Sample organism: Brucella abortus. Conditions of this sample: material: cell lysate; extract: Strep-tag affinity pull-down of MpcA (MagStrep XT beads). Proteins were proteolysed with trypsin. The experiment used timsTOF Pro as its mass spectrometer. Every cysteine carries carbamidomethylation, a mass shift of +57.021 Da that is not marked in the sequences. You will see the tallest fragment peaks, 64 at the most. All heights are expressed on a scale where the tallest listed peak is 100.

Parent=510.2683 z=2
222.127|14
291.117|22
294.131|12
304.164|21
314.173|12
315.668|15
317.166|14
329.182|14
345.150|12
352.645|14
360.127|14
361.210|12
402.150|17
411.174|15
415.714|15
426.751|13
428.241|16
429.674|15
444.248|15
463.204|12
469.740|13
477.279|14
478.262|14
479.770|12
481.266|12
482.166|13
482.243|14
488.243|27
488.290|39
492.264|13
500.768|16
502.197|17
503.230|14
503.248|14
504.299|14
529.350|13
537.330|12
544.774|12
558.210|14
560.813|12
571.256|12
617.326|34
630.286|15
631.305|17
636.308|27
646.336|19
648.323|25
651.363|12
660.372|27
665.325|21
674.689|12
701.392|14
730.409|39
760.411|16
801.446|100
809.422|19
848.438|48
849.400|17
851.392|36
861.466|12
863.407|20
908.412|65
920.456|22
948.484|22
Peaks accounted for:
304.164 y2 +ER
488.290 y4 +LA
617.326 y5 +E
730.409 y6 +L
801.446 y7 +A
948.484 y8 +M[+15.9949]
478.262 precursor-CH4SO²⁺
314.173 internal ALE
Interpretation: AM[+15.9949]ALELAER (0.90)
Mods: oxidation on M2
Chemical formula: C42H74N12O15S
Calculated monoisotopic mass: 1018.5117 Da
Mass error: +10.1 ppm
Share of listed intensity explained: 22%
Cleavages seen: 6 of 8
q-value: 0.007
From protein: Oxidoreductase, short-chain dehydrogenase/reductase family (BruAb2_0455, Q578Q6)
Position in protein: 166-174
Species: Brucella abortus